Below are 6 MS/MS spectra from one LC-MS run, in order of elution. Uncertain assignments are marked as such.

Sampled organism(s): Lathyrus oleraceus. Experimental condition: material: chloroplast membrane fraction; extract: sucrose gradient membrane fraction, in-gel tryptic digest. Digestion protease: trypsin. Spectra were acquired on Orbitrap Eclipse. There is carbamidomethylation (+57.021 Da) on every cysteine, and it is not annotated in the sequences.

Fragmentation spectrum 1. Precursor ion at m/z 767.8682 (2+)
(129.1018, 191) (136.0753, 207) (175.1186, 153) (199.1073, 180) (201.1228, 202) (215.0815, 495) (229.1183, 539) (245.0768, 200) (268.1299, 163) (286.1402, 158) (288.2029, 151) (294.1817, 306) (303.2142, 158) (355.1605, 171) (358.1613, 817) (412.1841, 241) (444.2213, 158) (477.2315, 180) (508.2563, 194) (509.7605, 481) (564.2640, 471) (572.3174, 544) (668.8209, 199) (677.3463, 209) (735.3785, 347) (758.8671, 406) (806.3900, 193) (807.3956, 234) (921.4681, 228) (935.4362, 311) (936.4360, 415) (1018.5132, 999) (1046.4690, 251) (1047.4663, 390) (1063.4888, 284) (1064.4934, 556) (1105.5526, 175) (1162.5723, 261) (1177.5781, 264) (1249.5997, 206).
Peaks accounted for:
| m/z | ion |
|---|---|
| 129.10 | y1-H2O |
| 201.12 | a2 |
| 229.12 | b2 |
| 358.16 | b3 |
| 477.23 | y4 |
| 564.26 | y5 |
| 677.35 | y6 |
| 806.39 | y7 |
| 807.40 | y7 M+1 |
| 935.44 | y8 |
| 936.44 | y8 M+1 |
| 1046.47 | y9-NH3 |
| 1047.47 | y9-NH3 M+1 |
| 1063.49 | y9 |
| 1064.49 | y9 M+1 |
Assignment: LDEIQEEISNSEK via the M+1 peak
Estimated probability: 0.99
Elemental formula: C63H104N16O28
Share of listed intensity explained: 43%
Protein's organism: Pisum sativum

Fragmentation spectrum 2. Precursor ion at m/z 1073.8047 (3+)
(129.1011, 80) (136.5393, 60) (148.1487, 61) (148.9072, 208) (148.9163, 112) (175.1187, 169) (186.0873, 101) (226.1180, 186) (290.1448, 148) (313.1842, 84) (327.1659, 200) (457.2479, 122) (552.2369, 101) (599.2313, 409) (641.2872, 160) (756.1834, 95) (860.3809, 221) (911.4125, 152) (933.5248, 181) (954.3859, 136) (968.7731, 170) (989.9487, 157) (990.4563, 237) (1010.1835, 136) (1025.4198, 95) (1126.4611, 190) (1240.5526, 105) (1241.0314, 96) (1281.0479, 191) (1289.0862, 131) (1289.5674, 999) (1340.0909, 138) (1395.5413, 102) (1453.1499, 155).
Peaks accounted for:
| m/z | ion |
|---|---|
| 175.12 | y1 |
| 186.09 | b2 |
| 226.12 | internal PQ |
| 290.14 | y2 |
| 327.17 | internal PQT |
| 552.24 | y4 |
| 599.23 | internal PPSDSD |
| 641.29 | b6 |
| 954.39 | y8 |
| 990.46 | y18(2+) |
| 1025.42 | y9 |
| 1126.46 | y10 |
| 1241.03 | y23(2+) |
| 1281.05 | y24-NH3(2+) |
| 1289.57 | y24(2+) |
| 1340.09 | y25(2+) |
Assignment: ANEPQTPPSDSDPSKPN(deam)SEITATGEDFDDR via the M+1 peak
Estimated probability: 0.85
Elemental formula: C132H200N36O58
Share of listed intensity explained: 60%
Protein's organism: Pisum sativum

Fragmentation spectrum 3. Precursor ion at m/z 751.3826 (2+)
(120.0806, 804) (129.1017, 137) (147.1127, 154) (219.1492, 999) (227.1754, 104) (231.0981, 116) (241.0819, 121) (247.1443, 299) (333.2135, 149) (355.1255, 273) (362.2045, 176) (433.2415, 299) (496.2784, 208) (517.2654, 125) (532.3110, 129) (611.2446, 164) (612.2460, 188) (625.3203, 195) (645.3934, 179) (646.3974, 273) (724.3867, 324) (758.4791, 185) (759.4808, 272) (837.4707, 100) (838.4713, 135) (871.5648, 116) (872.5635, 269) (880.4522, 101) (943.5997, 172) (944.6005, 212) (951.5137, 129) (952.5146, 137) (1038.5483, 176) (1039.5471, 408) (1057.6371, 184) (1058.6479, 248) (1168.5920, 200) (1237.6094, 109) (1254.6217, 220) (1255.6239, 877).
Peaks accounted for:
| m/z | ion |
|---|---|
| 120.08 | F immonium |
| 129.10 | y1-H2O |
| 147.11 | y1 |
| 219.15 | a2 |
| 247.14 | b2 |
| 333.21 | y3 |
| 496.28 | y4 |
| 625.32 | y5 |
| 724.39 | y6 |
| 837.47 | y7 |
| 838.47 | y7 M+1 |
| 951.51 | y8 |
| 952.51 | y8 M+1 |
| 1038.55 | y9 |
| 1039.55 | y9 M+1 |
| 1254.62 | y11 |
| 1255.62 | y11 M+1 |
Assignment: VFSESNIVEYSVK via the M+1 peak
Estimated probability: 0.99
Elemental formula: C68H105N15O23
Share of listed intensity explained: 56%
Protein's organism: Pisum sativum

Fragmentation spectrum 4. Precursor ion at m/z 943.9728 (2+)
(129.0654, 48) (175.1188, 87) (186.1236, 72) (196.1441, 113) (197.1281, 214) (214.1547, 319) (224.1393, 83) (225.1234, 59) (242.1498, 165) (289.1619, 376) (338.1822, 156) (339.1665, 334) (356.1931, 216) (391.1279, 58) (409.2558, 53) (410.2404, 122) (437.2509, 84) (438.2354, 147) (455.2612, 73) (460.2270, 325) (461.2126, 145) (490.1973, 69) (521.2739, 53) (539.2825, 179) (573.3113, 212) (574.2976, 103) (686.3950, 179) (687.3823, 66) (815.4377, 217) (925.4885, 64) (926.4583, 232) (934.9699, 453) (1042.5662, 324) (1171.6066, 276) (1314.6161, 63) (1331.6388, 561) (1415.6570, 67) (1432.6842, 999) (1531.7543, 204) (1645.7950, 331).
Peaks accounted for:
| m/z | ion |
|---|---|
| 175.12 | y1 |
| 214.15 | a2 |
| 224.14 | b2-H2O |
| 225.12 | b2-NH3 |
| 242.15 | b2 |
| 289.16 | y2 |
| 338.18 | b3-H2O |
| 339.17 | b3-NH3 |
| 356.19 | b3 |
| 391.13 | internal TCE |
| 437.25 | b4-H2O |
| 438.24 | b4-NH3 |
| 455.26 | b4 |
| 461.21 | y4 |
| 490.20 | internal VTCE |
| 539.28 | b5-NH3 |
| 574.30 | y5 |
| 687.38 | y6 |
| 815.44 | y7 |
| 934.97 | p-H2O(2+) |
| 1042.57 | y9 |
| 1171.61 | y10 |
| 1314.62 | y11-NH3 |
| 1331.64 | y11 |
| 1415.66 | y12-NH3 |
| 1432.68 | y12 |
| 1531.75 | y13 |
| 1645.80 | y14 |
Assignment: QINVTCEVQQLLGN(deam)NR
Estimated probability: 0.95
Elemental formula: C77H131N25O28S
Share of listed intensity explained: 79%
Protein's organism: Pisum sativum

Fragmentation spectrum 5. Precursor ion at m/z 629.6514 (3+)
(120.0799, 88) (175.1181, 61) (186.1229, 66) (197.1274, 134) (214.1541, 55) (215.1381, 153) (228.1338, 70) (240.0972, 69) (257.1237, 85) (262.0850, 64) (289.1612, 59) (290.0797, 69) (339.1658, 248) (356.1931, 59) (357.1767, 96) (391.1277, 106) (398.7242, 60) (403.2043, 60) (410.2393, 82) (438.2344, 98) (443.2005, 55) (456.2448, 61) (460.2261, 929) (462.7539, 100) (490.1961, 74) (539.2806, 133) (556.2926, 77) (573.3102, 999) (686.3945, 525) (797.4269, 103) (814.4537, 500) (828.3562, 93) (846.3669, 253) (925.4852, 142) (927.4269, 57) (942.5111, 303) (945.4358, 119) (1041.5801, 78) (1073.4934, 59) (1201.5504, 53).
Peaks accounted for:
| m/z | ion |
|---|---|
| 175.12 | y1 |
| 215.14 | a2 |
| 228.13 | internal IN |
| 257.12 | internal QQ |
| 262.09 | internal TC |
| 289.16 | y2 |
| 290.08 | internal CE |
| 339.17 | b3-H2O |
| 356.19 | internal VQQ |
| 357.18 | b3 |
| 391.13 | internal TCE |
| 403.20 | y3 |
| 438.23 | b4-H2O |
| 443.20 | y4-NH3 |
| 456.24 | b4 |
| 460.23 | y4 |
| 490.20 | internal VTCE |
| 539.28 | b5-H2O |
| 573.31 | y5 |
| 686.39 | y6 |
| 797.43 | y7-NH3 |
| 814.45 | y7 |
| 828.36 | b7-H2O |
| 846.37 | b7 |
| 925.49 | y8-NH3 |
| 927.43 | b8-H2O |
| 942.51 | y8 |
| 945.44 | b8 |
| 1041.58 | y9 |
| 1073.49 | b9 |
| 1201.55 | b10 |
Assignment: Q(deam)INVTCEVQQLLGNNR
Estimated probability: 0.75
Lower-ranked matches: QIN(deam)VTCEVQQLLGNNR (0.20)
Protein's organism: Pisum sativum

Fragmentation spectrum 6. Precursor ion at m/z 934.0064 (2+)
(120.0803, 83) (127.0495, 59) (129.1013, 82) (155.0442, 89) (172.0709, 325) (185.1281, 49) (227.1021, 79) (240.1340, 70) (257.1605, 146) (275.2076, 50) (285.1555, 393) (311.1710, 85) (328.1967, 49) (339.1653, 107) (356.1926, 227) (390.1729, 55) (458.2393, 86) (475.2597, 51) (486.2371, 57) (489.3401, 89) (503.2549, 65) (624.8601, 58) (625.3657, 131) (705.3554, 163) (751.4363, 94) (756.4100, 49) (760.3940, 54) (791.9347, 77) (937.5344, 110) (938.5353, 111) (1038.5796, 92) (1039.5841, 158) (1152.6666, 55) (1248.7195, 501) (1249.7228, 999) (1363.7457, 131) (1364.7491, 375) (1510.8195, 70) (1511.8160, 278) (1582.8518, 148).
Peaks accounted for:
| m/z | ion |
|---|---|
| 120.08 | F immonium |
| 129.10 | y1-H2O |
| 155.04 | b2-NH3 |
| 172.07 | b2 |
| 185.13 | internal IA |
| 257.16 | a3 |
| 275.21 | y2 |
| 285.16 | b3 |
| 328.20 | a4 |
| 339.17 | b4-NH3 |
| 356.19 | b4 |
| 486.24 | b5-NH3 |
| 489.34 | y4 |
| 503.25 | b5 |
| 624.86 | y11(2+) |
| 625.37 | y11(2+) M+1 |
| 751.44 | y6 |
| 937.53 | y8 |
| 938.54 | y8 M+1 |
| 1038.58 | y9 |
| 1039.58 | y9 M+1 |
| 1248.72 | y11 |
| 1249.72 | y11 M+1 |
| 1363.75 | y12 |
| 1364.75 | y12 M+1 |
| 1510.82 | y13 |
| 1511.82 | y13 M+1 |
Assignment: GNIAFDPLTSVFDTLKK via the M+1 peak
Estimated probability: 0.99
Elemental formula: C86H136N20O26
Share of listed intensity explained: 83%
Protein's organism: Pisum sativum